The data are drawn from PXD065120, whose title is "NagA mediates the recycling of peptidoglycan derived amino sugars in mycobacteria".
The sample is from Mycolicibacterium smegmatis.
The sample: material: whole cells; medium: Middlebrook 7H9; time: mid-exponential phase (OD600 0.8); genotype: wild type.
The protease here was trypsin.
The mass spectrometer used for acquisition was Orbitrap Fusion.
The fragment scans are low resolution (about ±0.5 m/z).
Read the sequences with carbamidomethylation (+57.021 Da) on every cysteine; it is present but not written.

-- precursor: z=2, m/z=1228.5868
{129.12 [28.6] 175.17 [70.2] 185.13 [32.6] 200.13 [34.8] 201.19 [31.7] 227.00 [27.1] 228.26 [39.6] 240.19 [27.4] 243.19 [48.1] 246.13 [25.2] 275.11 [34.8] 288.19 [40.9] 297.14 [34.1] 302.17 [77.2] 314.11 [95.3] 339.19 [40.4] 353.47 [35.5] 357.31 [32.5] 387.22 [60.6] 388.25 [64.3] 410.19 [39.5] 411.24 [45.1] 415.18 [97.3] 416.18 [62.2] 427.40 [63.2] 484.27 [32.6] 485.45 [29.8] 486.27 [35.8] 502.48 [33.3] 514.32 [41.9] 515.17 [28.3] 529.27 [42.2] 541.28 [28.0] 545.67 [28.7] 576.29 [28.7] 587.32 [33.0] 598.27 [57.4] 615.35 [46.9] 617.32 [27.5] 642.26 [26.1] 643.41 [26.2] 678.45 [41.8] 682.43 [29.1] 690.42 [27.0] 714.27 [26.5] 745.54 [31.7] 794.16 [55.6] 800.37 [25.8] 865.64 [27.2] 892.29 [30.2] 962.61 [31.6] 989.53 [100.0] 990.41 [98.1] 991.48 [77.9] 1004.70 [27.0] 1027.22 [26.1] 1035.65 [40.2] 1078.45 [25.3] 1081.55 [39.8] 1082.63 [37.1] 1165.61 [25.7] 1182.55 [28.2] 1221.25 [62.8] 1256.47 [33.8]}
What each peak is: 175.17 (y1 +R), 989.53 (y8), 745.54 (y12++), 794.16 (y13++ +P), 1078.45 (y19++), 302.17 (b3 +ADD), 415.18 (b4 +L), 514.32 (b5 +V), 714.27 (b7 +IS), 387.22 (a4), 486.27 (a5 or y4-H2O)
Match: ADDLVISGVPFTHDPWMASQNR - 0.90
Molecular formula: C108H162N30O34S; Monoisotopic mass: 2455.1590 Da; Precursor error: +0.0 ppm; Explained intensity: 23%; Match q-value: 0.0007; Source protein: Oxidoreductase, aldo/keto reductase family (MSMEI_6564, I7FNY1); Protein's organism: Mycolicibacterium smegmatis; Neutral mass: 2455.159 Da; Order not shown by the fragments: A1-D3, I6-S7, G8-V9, F11-D14, P15-N21